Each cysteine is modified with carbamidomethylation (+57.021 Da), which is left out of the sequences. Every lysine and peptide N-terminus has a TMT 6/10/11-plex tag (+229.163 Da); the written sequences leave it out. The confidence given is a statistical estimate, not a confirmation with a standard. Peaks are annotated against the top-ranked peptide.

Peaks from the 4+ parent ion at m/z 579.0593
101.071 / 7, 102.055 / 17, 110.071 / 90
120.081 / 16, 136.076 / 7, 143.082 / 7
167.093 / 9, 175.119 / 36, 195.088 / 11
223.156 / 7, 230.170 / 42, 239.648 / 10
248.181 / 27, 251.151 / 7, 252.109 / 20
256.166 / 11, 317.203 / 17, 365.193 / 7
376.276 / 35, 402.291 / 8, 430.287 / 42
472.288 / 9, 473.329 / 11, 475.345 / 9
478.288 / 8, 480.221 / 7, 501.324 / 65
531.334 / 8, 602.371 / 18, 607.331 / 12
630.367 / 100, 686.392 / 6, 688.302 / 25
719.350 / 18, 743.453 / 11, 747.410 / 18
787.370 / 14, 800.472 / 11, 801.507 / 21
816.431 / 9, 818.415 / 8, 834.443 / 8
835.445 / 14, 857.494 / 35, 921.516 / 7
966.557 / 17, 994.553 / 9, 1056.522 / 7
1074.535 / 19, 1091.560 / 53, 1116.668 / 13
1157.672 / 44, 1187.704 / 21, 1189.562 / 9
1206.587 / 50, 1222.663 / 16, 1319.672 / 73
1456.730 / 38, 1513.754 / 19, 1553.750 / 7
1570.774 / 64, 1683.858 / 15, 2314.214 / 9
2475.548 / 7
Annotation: 175.119 y(1); 478.288 y(3); 239.648 y(3)²⁺; 607.331 y(4); 835.445 y(6); 1091.560 y(8); 1206.587 y(9); 1319.672 y(10); 1456.730 y(11); 1513.754 y(12); 1570.774 y(13); 1683.858 y(14); 317.203 b(1); 430.287 b(2); 501.324 b(3); 630.367 b(4); 743.453 b(5); 800.472 b(6); 857.494 b(7); 994.553 b(8); 1222.663 b(10); 719.350 y(5)-NH3; 818.415 y(6)-NH3; 1074.535 y(8)-NH3; 1189.562 y(9)-NH3; 1553.750 y(13)-NH3; 402.291 a(2); 473.329 a(3); 602.371 a(4); 966.557 a(8); 167.093 int(GH-CO); 195.088 int(GH); 223.156 int(HL-CO); 251.151 int(HL); 252.109 int(GGH); 365.193 int(LGGH); 101.071 imm Q; 102.055 imm E; 110.071 imm H; 120.081 imm F; 230.170 intact tag
ID: SLAELGGHLDQQVEEFRR, almost certain
PTMs: only the fixed ones
Error: +0.2 ppm
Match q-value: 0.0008
From protein: Apolipoprotein A-IV (APOA4, P06727)
Precursor neutral mass: 2312.208 Da

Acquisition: Taxonomy: Homo sapiens. Proteolysis was carried out with trypsin. MS instrument: Q Exactive HF-X. Multiply charged fragments may be listed at their singly charged m/z, since the data were charge-deconvoluted.